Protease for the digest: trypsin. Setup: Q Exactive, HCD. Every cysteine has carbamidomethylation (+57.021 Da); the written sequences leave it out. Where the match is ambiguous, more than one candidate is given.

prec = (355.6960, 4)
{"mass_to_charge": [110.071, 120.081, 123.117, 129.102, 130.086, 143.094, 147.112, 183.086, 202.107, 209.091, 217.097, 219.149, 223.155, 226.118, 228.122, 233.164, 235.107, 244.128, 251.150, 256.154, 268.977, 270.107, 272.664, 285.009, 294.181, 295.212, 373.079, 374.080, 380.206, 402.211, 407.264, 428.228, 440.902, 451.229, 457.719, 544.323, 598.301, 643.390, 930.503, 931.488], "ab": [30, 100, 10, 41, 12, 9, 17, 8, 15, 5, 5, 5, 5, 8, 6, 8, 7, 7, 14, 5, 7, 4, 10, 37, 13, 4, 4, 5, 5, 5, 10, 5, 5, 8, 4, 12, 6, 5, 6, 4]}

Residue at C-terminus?
Lysine (K)

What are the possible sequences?
VFDKN[+0.9840]TAVHLFK [0.95]

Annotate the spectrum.
* 147.112 = y1
* 294.181 = y2
* 407.264 = y3
* 544.323 = y4
* 272.664 = y4++
* 643.390 = y5
* 930.503 = y8
* 440.902 = y11+++
* 129.102 = y1-H2O
* 130.086 = y1-NH3
* 219.149 = a2
* 223.155 = internal HL-CO
* 244.128 = internal DK
* 251.150 = internal HL
* 110.071 = imm. H
* 120.081 = imm. F